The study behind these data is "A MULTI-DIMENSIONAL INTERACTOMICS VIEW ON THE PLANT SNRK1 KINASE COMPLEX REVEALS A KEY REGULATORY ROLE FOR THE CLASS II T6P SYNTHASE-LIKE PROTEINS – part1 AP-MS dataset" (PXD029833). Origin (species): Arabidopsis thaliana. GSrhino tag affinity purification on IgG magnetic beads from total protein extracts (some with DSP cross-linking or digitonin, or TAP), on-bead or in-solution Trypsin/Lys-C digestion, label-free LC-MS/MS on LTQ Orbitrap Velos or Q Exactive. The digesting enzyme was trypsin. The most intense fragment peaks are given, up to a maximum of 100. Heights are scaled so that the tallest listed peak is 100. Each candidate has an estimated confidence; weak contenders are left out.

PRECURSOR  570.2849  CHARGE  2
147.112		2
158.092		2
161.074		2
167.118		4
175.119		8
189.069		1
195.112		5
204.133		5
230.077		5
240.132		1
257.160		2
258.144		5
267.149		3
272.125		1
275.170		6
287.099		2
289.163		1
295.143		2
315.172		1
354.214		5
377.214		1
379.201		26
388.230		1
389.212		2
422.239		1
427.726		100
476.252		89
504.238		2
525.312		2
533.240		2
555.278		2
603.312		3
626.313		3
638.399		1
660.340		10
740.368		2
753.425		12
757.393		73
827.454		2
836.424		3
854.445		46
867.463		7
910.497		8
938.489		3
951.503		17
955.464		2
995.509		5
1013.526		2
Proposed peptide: GMPPPGSQVNR
Est. probability: 0.99
Alternative assignments: n/a
Elemental formula: C47H78N16O15S
Calculated monoisotopic mass: 1138.5553 Da
Cleavages seen: 7 of 10
Precursor neutral mass: 1138.555 Da
Peptide ends: one end was not made by the enzyme
Order not fixed by the main ion series: G1-M2, G6-Q8
Explained peaks: 175.119 y1, 289.163 y2, 388.230 y3, 660.340 y6, 757.393 y7, 379.201 y7^2, 854.445 y8, 427.726 y8^2, 951.503 y9, 476.252 y9^2, 189.069 b2, 158.092 y1-NH3, 740.368 y7-NH3, 161.074 a2, 167.118 PP-CO internal, 195.112 PP internal